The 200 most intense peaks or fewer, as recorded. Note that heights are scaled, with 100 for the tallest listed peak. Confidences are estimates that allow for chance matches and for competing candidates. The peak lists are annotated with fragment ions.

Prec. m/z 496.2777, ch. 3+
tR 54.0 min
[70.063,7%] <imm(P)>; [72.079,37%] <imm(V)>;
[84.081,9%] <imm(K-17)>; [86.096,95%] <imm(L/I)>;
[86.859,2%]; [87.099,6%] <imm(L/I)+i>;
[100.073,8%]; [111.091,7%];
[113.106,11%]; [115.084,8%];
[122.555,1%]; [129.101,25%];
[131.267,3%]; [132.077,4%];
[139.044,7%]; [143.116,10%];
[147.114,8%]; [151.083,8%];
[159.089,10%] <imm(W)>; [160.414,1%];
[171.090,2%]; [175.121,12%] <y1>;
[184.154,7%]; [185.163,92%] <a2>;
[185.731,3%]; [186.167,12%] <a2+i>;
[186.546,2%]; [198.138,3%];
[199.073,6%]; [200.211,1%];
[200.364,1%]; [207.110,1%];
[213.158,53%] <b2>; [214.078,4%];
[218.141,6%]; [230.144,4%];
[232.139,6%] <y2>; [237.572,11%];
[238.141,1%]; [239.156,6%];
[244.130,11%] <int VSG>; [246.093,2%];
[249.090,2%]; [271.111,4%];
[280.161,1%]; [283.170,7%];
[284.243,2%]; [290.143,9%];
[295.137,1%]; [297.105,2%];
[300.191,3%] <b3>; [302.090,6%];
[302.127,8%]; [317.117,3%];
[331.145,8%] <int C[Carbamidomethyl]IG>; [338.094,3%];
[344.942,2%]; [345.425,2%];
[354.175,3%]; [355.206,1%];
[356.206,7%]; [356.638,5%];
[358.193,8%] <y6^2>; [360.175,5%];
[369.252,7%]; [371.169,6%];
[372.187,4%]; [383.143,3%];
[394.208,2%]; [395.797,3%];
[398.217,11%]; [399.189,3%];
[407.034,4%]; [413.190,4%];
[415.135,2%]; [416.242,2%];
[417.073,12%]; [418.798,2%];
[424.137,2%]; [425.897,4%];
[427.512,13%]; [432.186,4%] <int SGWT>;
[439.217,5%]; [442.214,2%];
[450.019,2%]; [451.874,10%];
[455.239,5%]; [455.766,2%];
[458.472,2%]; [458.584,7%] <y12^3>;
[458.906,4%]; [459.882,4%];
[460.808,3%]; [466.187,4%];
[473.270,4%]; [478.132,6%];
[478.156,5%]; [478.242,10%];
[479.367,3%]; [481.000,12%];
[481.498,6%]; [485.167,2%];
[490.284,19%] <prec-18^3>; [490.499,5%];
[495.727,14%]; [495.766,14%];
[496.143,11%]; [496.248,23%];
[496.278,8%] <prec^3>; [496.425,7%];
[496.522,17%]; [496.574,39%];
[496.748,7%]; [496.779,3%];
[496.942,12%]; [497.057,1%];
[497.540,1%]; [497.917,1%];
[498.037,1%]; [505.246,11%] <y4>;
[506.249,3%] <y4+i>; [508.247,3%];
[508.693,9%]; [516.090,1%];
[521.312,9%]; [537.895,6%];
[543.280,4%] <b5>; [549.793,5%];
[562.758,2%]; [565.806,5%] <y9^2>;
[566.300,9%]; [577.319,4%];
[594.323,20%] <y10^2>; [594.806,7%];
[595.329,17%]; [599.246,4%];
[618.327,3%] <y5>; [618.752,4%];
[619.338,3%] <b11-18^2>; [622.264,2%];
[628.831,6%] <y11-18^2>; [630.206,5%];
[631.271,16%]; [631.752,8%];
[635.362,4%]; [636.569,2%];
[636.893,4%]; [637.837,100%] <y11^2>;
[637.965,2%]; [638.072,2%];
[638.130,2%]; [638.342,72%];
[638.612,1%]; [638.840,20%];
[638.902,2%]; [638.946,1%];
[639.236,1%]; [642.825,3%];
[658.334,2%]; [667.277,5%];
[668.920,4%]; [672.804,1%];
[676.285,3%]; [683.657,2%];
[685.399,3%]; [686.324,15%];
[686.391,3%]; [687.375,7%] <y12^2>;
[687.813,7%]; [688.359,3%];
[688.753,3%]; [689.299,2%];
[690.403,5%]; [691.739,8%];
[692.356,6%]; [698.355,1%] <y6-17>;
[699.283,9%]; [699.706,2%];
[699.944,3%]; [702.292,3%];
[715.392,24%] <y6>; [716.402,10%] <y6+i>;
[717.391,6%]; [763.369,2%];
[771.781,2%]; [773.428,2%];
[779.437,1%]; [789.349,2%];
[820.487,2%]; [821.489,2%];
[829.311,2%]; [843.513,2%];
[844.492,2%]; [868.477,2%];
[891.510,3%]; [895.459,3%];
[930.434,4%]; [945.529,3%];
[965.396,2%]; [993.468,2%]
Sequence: LVSGWTKPIC[Carbamidomethyl]IGR
Confidence: firm
Competing matches: none close
Modifications: carbamidomethylation on C10; Elemental formula: C67H111N19O17S; Calculated monoisotopic mass: 1485.8126 Da; Intensity explained: 39%; Backbone bonds with an ion: 10 of 12; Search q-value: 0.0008; Protein match: Isocitrate dehydrogenase [NADP] (L484_019201, W9QYR1); Neutral mass: 1485.811 Da; Order taken from the database: T6-K7, C10-I11

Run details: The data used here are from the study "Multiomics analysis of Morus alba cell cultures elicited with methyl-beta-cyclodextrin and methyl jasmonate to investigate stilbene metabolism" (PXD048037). The biological material was derived from Morus alba. Experimental condition: material: suspension culture cells; extract: total protein, phenol extraction, tryptic digest; time: 24 h. Digestion protease: trypsin. Recorded with CID fragmentation (instrument: 6550 iFunnel Q-TOF LC/MS).